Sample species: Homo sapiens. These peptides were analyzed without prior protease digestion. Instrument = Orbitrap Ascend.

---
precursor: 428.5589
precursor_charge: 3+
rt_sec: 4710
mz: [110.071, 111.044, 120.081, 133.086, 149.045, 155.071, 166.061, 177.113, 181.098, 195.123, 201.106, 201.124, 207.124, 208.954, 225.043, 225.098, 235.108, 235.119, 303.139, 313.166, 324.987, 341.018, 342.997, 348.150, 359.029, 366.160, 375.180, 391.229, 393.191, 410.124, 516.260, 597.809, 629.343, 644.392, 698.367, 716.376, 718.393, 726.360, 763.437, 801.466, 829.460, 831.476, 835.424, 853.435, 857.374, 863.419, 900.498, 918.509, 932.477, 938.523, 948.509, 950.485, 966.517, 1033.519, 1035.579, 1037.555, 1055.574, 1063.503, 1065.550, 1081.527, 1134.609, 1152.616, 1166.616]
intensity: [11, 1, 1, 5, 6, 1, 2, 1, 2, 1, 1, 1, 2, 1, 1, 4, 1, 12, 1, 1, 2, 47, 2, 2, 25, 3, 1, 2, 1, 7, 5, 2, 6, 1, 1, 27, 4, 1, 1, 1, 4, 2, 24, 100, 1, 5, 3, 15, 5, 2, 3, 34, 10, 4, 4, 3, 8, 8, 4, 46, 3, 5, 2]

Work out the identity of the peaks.
* 718.393 = y6
* 831.476 = y7 +I
* 918.509 = y8 +S
* 1055.574 = y9 +H
* 1152.616 = y10 +P
* 366.160 = b3 +MPH
* 1081.527 = b9
* 597.809 = b10^2+ +I
* 900.498 = y8-H2O
* 1037.555 = y9-H2O
* 1134.609 = y10-H2O
* 348.150 = b3-H2O
* 201.106 = a2
* 516.260 = internal-MRID
* 110.071 = imm H

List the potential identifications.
{"MPHSIMRIDIA": 0.99}

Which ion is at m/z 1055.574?
The peak at m/z 1055.574 is the ion y9, which here means the last 9 residues (HSIMRIDIA), charge 1+.

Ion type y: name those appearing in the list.
y6, y7, y8, y9 and y10.